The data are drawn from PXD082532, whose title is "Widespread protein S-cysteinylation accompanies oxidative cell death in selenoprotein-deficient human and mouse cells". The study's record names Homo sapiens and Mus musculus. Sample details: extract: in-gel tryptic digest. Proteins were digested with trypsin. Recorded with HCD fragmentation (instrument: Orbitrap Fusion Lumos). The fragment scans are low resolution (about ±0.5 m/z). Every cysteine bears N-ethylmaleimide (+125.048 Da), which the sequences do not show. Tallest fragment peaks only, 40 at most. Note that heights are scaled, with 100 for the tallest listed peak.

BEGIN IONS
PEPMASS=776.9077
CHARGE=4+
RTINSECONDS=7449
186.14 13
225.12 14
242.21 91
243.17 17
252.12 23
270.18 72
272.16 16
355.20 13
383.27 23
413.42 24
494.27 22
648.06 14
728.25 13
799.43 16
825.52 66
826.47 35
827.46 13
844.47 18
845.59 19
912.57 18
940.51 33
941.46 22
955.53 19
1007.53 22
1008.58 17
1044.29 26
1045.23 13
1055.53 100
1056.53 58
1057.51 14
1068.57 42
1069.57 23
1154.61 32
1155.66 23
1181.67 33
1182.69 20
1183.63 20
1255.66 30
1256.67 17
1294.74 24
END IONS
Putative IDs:
- [+42.0106]-NIILEEGKEILVGDVGQTVDDPYATFVK (unlikely, 30%)
Measured neutral mass: 3103.602 Da
What each peak is: a2 at 242.21; b2-18 at 252.12; b2 at 270.18; a3 at 355.20; b3 at 383.27; y7^2 at 413.42; y4 at 494.27; b11^2 at 648.06; y7 at 825.52; y7+i at 826.47; y8 at 940.51; y8+i at 941.46; y9 at 1055.53; y9+i at 1056.53; b9 at 1068.57; b9+i at 1069.57; y10 at 1154.61; y10+i at 1155.66; b10 at 1181.67; b10+i at 1182.69; y11 at 1255.66; y11+i at 1256.67; b11 at 1294.74